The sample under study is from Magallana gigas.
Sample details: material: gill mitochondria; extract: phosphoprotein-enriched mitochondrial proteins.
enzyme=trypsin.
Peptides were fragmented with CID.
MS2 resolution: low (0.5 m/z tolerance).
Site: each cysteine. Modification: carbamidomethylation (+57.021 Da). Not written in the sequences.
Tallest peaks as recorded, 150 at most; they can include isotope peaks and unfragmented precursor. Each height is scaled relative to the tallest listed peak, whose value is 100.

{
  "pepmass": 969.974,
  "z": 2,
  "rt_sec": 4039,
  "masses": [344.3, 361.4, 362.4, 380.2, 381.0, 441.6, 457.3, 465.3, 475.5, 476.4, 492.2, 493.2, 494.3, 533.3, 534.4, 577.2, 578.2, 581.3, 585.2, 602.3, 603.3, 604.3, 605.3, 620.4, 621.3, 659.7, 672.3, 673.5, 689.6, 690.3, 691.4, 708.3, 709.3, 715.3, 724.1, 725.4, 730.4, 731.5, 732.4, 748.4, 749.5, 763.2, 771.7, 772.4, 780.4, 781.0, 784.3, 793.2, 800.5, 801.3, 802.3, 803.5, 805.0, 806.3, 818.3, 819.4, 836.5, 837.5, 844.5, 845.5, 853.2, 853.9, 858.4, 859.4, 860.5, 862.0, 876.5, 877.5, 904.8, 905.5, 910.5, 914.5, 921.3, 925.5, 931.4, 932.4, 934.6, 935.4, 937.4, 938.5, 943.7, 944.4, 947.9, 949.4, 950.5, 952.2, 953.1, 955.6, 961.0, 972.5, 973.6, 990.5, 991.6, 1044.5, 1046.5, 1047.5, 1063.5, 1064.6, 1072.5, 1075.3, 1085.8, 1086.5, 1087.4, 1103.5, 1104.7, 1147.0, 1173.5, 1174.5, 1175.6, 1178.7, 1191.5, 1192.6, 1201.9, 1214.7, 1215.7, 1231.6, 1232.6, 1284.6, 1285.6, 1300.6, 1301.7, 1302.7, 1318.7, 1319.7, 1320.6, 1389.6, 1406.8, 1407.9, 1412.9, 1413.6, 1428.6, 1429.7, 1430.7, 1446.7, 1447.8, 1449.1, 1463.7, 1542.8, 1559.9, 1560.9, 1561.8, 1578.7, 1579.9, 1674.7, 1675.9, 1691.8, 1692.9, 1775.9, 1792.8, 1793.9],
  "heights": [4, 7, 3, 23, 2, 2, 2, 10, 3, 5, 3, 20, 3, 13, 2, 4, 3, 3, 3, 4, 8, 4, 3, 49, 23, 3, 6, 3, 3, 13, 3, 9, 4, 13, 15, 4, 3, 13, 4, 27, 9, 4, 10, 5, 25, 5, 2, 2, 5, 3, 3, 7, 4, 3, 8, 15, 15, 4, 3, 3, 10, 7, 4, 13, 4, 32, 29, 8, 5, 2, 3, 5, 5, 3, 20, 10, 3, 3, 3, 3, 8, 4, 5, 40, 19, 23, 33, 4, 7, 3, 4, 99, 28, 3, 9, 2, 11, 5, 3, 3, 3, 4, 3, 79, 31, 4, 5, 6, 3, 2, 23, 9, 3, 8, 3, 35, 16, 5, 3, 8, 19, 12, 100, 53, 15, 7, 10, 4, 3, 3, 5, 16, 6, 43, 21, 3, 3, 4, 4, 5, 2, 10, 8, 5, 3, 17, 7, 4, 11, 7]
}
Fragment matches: [(476.4, "y4"), (533.3, "y5 +G"), (620.4, "y6 +S"), (748.4, "y7 +Q"), (876.5, "y8 +Q"), (990.5, "y9 +N"), (1103.5, "y10 +L"), (1231.6, "y11 +Q"), (1318.7, "y12 +S"), (1446.7, "y13 +Q"), (724.1, "y13²⁺"), (1559.9, "y14 +I"), (780.4, "y14²⁺"), (862.0, "y15²⁺ +Y"), (380.2, "b3 +SEY"), (493.2, "b4 +I"), (621.3, "b5 +Q"), (708.3, "b6 +S"), (836.5, "b7 +Q"), (949.4, "b8 +L"), (1063.5, "b9 +N"), (1191.5, "b10 +Q"), (1406.8, "b12 +QS"), (1463.7, "b13 +G"), (1578.7, "b14 +D"), (1691.8, "b15 +I"), (1792.8, "b16 +T"), (344.3, "y3-NH3"), (602.3, "y6-H2O"), (730.4, "y7-H2O"), (731.5, "y7-NH3"), (858.4, "y8-H2O"), (859.4, "y8-NH3"), (972.5, "y9-H2O"), (973.6, "y9-NH3"), (1086.5, "y10-NH3"), (1300.6, "y12-H2O"), (1428.6, "y13-H2O"), (1429.7, "y13-NH3"), (1542.8, "y14-NH3"), (690.3, "b6-H2O"), (818.3, "b7-H2O"), (819.4, "b7-NH3"), (931.4, "b8-H2O"), (1046.5, "b9-NH3"), (1174.5, "b10-NH3"), (1389.6, "b12-NH3"), (1674.7, "b15-NH3"), (1775.9, "b16-NH3"), (465.3, "a4"), (603.3, "y6-NH3 or b5-H2O"), (1301.7, "b11-H2O or y12-NH3"), (381.0, "b3 iso1"), (494.3, "b4 iso1"), (534.4, "y5 iso1"), (709.3, "b6 iso1"), (732.4, "y7-NH3 iso1"), (749.5, "y7 iso1"), (837.5, "b7 iso1"), (860.5, "y8-NH3 iso1"), (877.5, "y8 iso1"), (950.5, "b8 iso1"), (991.6, "y9 iso1"), (1047.5, "b9-NH3 iso1"), (1064.6, "b9 iso1"), (1087.4, "y10-NH3 iso1"), (1104.7, "y10 iso1"), (1175.6, "b10-NH3 iso1"), (1192.6, "b10 iso1"), (1232.6, "y11 iso1"), (1407.9, "b12 iso1"), (1430.7, "y13-NH3 iso1"), (1447.8, "y13 iso1"), (1579.9, "b14 iso1"), (1675.9, "b15-NH3 iso1"), (1692.9, "b15 iso1"), (1793.9, "b16 iso1")]
Peptide: SEYIQSQLNQQSGDITK, high, 99%
Mods: none
Elemental formula: C81H131N23O32
Theoretical neutral mass: 1937.9330 Da
Matched intensity: 74%
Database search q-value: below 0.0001
Source protein: Uncharacterized protein (A0A8W8KMN9)
Location: 202-218
Order not fixed by the main ion series: S1-E2